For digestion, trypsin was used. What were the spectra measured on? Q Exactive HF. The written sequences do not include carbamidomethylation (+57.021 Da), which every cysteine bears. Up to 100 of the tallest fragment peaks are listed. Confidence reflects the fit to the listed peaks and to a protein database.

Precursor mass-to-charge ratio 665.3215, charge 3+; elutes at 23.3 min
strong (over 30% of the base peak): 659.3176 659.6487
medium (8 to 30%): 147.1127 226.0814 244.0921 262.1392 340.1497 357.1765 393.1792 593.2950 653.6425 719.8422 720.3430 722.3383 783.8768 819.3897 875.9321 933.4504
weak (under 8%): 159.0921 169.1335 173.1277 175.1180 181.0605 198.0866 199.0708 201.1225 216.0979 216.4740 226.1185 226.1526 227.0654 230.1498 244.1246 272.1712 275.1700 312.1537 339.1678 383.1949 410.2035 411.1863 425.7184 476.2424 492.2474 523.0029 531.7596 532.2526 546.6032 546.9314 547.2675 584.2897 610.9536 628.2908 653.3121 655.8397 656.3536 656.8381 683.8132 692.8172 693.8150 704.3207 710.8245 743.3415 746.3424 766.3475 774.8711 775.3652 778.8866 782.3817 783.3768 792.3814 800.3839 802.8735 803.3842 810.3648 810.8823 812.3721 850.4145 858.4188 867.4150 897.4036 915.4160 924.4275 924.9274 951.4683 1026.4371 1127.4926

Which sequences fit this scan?
QDLAQSRDETKETVMDK (0.99)

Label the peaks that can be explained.
147.1127 y1+, 173.1277 int(TV-CO), 201.1225 int(TV), 216.0979 a2+, 226.0814 b2-H2O+, 227.0654 b2-NH3+, 230.1498 int(TK), 244.0921 b2+, 244.1246 y2-H2O+, 262.1392 y2+, 339.1678 b3-H2O+, 340.1497 b3-NH3+, 357.1765 b3+, 393.1792 y3+, 410.2035 b4-H2O+, 411.1863 b4-NH3+, 425.7184 y7++, 476.2424 y8++, 492.2474 y4+, 531.7596 y9-H2O++, 532.2526 y9-NH3++, 584.2897 y15+++, 593.2950 y5+, 628.2908 b11-NH3++, 659.3176 parent-H2O+++, 659.6487 parent-NH3+++, 692.8172 b12-NH3++, 704.3207 y6-H2O+, 719.8422 y12++, 720.3430 y12++ isotope, 722.3383 y6+, 743.3415 b13-NH3++, 774.8711 y13-H2O++, 775.3652 y13-NH3++, 782.3817 b7-NH3+, 783.8768 y13++, 792.3814 b14-H2O++, 810.8823 y14-NH3++, 819.3897 y14++, 867.4150 y15-NH3++, 875.9321 y15++, 897.4036 b8-NH3+, 915.4160 b16-H2O++, 924.4275 b16++, 924.9274 y16-NH3++, 933.4504 y16++, 951.4683 y8+, 1026.4371 b9-NH3+, 1127.4926 b10-NH3+